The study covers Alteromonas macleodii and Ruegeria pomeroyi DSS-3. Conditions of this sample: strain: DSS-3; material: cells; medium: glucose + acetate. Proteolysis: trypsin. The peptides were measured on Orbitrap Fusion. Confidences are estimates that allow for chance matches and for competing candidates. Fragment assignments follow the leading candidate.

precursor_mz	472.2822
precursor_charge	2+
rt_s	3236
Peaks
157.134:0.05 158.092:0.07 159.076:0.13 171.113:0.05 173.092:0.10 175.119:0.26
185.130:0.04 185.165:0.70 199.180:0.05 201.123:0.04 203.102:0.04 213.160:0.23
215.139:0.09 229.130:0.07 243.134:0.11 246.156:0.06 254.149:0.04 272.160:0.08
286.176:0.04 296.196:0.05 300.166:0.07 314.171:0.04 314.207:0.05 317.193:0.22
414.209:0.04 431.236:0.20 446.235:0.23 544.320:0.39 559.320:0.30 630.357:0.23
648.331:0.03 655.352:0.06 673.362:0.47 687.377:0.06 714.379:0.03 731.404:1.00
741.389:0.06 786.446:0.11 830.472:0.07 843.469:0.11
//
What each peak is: 175.119 y1 +R | 246.156 y2 +A | 317.193 y3 +A | 446.235 y4 +E | 559.320 y5 +I | 630.357 y6 +A | 731.404 y7 +T | 830.472 y8 +V | 213.160 b2 +LV | 314.207 b3 +T | 158.092 y1-NH3 | 229.130 y2-NH3 | 300.166 y3-NH3 | 714.379 y7-NH3 | 296.196 b3-H2O | 185.165 a2 | 157.134 internal AI-CO | 173.092 internal TA | 185.130 internal AI | 201.123 internal VT | 215.139 internal IE-CO | 243.134 internal IE | 286.176 internal TAI | 314.171 internal AIE
Leading candidate: LVTAIEAAR
Conf.: very strong, 99%
Lower-ranked matches: none in contention
PTMs: none | Molecular formula: C41H74N12O13 | Monoisotopic mass: 942.5498 Da | Mass error: +0.0 ppm | Bond coverage: 8 of 8 | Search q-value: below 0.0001 | Protein's organism: Ruegeria pomeroyi | Observed mass: 942.550 Da
Looks chimeric with: TGLELNAAR, charge 2, m/z 472.76; its peaks: 159.076 b2 | 272.160 b3 | 431.236 y4 | 544.320 y5 | 673.362 y6 | 786.446 y7 | 843.469 y8